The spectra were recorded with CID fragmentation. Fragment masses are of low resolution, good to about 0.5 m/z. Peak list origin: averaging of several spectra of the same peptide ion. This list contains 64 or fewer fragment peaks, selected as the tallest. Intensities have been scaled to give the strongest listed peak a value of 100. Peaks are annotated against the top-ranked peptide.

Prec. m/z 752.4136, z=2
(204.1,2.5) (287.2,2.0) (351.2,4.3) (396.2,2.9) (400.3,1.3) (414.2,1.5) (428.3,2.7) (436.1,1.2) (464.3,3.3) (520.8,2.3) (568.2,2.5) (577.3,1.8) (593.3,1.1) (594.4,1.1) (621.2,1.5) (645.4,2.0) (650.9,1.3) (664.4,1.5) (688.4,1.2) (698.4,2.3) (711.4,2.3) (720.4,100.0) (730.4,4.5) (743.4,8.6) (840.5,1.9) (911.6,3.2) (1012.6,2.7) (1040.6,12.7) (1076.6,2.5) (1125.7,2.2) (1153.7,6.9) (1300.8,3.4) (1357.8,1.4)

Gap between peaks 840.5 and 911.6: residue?
The residue mass of alanine (A) is 71.0, which matches the gap of 71.1.

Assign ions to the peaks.
y2: 204.1
y3: 351.2
y4: 464.3
y5: 593.3
y6: 664.4
y10: 1076.6
b4: 428.3
b8: 840.5
b9: 911.6
b10: 1040.6
b10^2: 520.8
b11: 1153.7
b12: 1300.8
b13: 1357.8
a10: 1012.6
a11: 1125.7
parent-H2O^2: 743.4

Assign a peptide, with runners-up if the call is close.
- TLGRPTTLAEIM(+15.99)GK	near certain